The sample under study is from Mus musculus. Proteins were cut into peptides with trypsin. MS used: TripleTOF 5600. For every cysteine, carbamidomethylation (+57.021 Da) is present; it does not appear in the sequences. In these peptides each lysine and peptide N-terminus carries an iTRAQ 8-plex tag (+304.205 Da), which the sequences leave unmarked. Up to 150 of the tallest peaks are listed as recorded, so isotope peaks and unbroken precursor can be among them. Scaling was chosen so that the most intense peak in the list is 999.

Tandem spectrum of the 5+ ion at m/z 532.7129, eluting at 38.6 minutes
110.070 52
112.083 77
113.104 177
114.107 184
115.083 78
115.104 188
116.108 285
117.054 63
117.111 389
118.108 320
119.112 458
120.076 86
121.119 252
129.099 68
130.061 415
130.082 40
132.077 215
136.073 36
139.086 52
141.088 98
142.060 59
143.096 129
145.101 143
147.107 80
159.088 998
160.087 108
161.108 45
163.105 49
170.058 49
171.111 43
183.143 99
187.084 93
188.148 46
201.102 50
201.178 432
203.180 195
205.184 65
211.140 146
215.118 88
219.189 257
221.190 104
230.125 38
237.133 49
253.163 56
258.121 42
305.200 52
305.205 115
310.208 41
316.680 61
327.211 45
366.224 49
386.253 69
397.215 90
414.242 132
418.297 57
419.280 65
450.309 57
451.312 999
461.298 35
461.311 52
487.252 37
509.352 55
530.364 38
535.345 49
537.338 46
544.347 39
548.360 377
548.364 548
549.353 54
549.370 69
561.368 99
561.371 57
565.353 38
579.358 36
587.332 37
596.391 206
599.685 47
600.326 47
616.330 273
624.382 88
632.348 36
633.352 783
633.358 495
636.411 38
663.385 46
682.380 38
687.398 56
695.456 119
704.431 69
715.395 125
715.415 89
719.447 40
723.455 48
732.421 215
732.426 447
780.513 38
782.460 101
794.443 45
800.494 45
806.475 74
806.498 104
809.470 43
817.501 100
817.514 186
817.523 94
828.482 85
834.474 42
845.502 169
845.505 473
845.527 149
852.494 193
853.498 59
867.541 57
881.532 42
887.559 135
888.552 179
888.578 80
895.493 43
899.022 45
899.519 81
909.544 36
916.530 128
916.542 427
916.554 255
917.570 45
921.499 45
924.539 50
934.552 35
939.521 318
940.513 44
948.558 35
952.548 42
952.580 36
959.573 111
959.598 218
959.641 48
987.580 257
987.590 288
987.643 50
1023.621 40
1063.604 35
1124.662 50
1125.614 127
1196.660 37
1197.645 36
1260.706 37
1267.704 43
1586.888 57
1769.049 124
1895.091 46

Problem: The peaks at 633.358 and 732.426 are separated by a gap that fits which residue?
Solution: gap=99.068; residue=valine (V); residue mass=99.068

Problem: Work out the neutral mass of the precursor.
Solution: With 1.00728 as the proton mass, (m/z − 1.00728) × 5 = 2658.528 Da.

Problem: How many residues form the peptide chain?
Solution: The peptide has 19 residues.

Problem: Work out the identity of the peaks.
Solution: 451.312 y1; 548.364 y2; 663.385 y3; 537.338 y7 2+; 461.311 b1; 633.358 b3; 732.426 b4; 845.505 b5; 916.554 b6; 987.590 b7; 587.332 b8 2+; 1260.706 b9; 1586.888 b12; 899.022 b14 2+; 599.685 b14 3+; 948.558 b15 2+; 845.502 y5-H2O; 959.573 y6-NH3; 616.330 b3-NH3; 715.395 b4-NH3; 828.482 b5-NH3; 899.519 b6-NH3; 704.431 a4; 817.514 a5; 888.552 a6; 310.208 int PLV; 327.211 int GIR; 414.242 int SGIR; 159.088 immonium W; 113.104 reporter ion; 114.107 reporter ion; 115.104 reporter ion; 116.108 reporter ion; 117.111 reporter ion; 118.108 reporter ion; 119.112 reporter ion; 121.119 reporter ion; 549.370 y2 M+1

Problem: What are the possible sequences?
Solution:
- RGDVLAAWSGIRPLVTDPK: near certain, 99%

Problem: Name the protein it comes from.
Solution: Glycerol-3-phosphate dehydrogenase, mitochondrial (Gpd2, Q64521), residues 391 to 409.

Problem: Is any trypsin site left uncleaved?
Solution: Missed sites: 1, after R1.

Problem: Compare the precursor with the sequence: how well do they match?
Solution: Referenced to the computed m/z of 532.7159, the error is -5.6 ppm.